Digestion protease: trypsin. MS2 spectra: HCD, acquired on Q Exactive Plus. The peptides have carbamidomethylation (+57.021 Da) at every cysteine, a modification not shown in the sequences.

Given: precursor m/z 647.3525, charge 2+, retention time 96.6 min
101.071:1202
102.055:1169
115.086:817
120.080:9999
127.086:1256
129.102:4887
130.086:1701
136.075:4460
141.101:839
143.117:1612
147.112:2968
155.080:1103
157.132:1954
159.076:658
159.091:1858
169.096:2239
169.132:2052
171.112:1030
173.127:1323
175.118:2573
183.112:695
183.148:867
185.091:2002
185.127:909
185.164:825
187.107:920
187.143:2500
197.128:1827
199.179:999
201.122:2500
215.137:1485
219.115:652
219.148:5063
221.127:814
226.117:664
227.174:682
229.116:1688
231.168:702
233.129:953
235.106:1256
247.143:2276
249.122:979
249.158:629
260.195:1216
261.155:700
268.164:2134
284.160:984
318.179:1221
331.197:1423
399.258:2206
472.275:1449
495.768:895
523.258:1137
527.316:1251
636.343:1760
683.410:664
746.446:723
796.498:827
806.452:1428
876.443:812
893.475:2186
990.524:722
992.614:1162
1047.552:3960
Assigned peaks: 120.080 -> imm(F), 136.075 -> imm(Y), 175.118 -> y1, 219.148 -> a2, 247.143 -> b2, 495.768 -> y9++, 523.258 -> y4, 636.343 -> y5, 806.452 -> y7, 876.443 -> y8-NH3, 893.475 -> y8, 990.524 -> y9, 1047.552 -> y10
Interpretation: FVGPSGLLNAYR - confident, 99%
Modifications: none | Elemental formula: C60H92N16O16 | Precursor mass error: +2.1 ppm | Bonds covered: 7 of 11 | Precursor neutral mass: 1292.690 Da